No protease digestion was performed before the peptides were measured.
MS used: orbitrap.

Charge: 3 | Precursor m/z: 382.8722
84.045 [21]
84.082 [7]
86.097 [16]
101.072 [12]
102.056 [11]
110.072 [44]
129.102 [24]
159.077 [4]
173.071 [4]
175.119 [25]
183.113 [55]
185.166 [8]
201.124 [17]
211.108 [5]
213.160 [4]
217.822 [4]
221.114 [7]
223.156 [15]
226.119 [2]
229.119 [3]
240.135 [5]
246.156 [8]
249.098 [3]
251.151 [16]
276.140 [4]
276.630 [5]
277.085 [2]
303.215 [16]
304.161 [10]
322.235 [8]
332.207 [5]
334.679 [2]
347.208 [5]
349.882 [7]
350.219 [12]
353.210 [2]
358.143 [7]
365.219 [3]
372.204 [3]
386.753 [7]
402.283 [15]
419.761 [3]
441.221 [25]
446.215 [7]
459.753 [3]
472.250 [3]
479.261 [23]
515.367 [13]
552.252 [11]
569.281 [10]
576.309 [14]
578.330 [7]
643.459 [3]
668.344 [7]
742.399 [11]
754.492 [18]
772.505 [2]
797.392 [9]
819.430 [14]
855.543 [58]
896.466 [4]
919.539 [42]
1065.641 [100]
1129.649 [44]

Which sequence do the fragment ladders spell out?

The precursor's neutral mass is 1145.595 Da, given m/z 382.8722 and charge 3+.

y-ion ladder, read starting at the C-terminus, from H2O plus a proton (19.018):
y1 175.119: +156.101 = R
y2 304.161: +129.042 = E
y3 441.221: +137.060 = H
y4 569.281: +128.060 = Q
y5 668.344: +99.063 = V
y6 797.392: +129.048 = E
y7 896.466: +99.074 = V
Gap from the last y ion to MH+: 250.14 = maybe H + L/I; order not shown

In the b series, reading runs from the N-terminus and begins at a proton (1.007):
b2 251.151: +250.144 = maybe H + L/I; order not shown
b3 350.219: +99.068 = V
b4 479.261: +129.042 = E
b5 578.330: +99.069 = V

So far the sequence reads [250.144 Da]VEVQHER, with masses in place of the unread parts.

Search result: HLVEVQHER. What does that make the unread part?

250.144: HL, 250.143 by calculation
The whole peptide comes to 1145.594 Da, against 1145.595 measured.

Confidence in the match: 0.99
Fragment matches: 84.045 imm. E-H2O | 86.097 imm. L/I | 101.072 imm. Q | 102.056 imm. E | 110.072 imm. H | 175.119 y1 | 221.114 y3^2+ | 223.156 a2 | 240.135 b4^2+ | 251.151 b2 | 276.140 y4-H2O^2+ | 276.630 y4-NH3^2+ | 304.161 y2 | 332.207 b3-H2O | 334.679 y5^2+ | 350.219 b3 | 441.221 y3 | 479.261 b4 | 552.252 y4-NH3 | 569.281 y4 | 578.330 b5 | 668.344 y5 | 797.392 y6 | 896.466 y7
Probable co-eluting peptide: EVM(+15.99)EKLVKR, charge 3, m/z 383.22; its peaks: 229.119 b2 | 303.215 y2 | 402.283 y3 | 515.367 y4 | 643.459 y5 | 772.505 y6 | 919.539 y7